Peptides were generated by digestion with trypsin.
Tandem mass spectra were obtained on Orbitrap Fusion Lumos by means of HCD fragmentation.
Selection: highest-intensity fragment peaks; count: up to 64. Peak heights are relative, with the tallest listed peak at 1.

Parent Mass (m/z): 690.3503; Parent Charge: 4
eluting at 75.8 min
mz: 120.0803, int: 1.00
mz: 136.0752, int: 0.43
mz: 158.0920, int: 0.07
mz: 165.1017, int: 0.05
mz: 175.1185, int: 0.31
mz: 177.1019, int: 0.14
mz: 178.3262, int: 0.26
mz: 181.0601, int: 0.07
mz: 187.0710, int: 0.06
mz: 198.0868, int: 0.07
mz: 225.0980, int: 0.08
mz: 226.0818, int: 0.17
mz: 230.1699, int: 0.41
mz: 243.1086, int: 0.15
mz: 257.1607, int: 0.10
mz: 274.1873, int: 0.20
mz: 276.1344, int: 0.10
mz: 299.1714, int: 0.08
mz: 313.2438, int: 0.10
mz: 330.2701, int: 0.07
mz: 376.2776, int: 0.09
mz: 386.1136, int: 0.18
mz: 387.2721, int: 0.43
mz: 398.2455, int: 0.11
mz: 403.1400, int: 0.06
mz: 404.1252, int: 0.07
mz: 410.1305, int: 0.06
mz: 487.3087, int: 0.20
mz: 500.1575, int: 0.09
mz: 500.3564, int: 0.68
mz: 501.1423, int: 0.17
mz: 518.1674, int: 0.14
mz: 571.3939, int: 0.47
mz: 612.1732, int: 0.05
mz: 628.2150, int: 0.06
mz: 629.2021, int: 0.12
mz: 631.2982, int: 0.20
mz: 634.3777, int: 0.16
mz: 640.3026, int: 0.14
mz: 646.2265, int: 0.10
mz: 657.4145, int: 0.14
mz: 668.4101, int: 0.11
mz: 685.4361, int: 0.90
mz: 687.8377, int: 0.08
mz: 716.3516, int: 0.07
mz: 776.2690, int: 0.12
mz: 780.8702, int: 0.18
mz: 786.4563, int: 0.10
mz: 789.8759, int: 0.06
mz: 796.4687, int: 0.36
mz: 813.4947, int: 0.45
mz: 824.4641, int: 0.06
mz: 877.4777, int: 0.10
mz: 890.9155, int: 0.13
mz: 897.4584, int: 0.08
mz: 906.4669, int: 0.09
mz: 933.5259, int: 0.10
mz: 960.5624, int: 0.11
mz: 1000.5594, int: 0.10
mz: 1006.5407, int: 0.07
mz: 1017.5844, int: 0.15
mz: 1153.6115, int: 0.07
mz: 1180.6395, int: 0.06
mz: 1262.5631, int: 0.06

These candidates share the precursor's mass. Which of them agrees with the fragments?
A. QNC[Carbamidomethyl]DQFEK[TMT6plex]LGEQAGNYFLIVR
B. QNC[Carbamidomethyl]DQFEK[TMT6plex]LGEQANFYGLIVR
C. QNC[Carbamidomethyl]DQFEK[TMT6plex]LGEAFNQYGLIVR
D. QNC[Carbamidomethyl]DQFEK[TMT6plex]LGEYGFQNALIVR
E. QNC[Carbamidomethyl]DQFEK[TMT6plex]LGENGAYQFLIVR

Answer D: QNC[Carbamidomethyl]DQFEK[TMT6plex]LGEYGFQNALIVR. Counting the matched b and y ions gives 11 for A, 11 for B, 11 for C, 16 for D and 11 for E.

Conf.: near certain, 99%
What each peak is: 175.1185 [y1] | 274.1873 [y2] | 387.2721 [y3] | 500.3564 [y4] | 571.3939 [y5] | 685.4361 [y6] | 813.4947 [y7] | 960.5624 [y8] | 1017.5844 [y9] | 1180.6395 [y10] | 243.1086 [b2] | 403.1400 [b3] | 518.1674 [b4] | 646.2265 [b5] | 640.3026 [b8^2] | 789.8759 [b11^2] | 158.0920 [y1-NH3] | 257.1607 [y2-NH3] | 668.4101 [y6-NH3] | 796.4687 [y7-NH3] | 1000.5594 [y9-NH3] | 225.0980 [b2-H2O] | 226.0818 [b2-NH3] | 386.1136 [b3-NH3] | 500.1575 [b4-H2O] | 501.1423 [b4-NH3] | 628.2150 [b5-H2O] | 629.2021 [b5-NH3] | 776.2690 [b6-NH3] | 1262.5631 [b8-NH3] | 631.2982 [b8-H2O^2] | 687.8377 [b9-H2O^2] | 716.3516 [b10-H2O^2] | 780.8702 [b11-H2O^2] | 890.9155 [b13-H2O^2] | 187.0710 [internal GE] | 276.1344 [internal QF] | 299.1714 [internal NAL] | 404.1252 [internal C[Carbamidomethyl]DQ] | 487.3087 [internal EK[TMT6plex]] | 634.3777 [internal FEK[TMT6plex]] | 657.4145 [internal EK[TMT6plex]LG] | 120.0803 [F immonium] | 136.0752 [Y immonium] | 230.1699 [tag ion]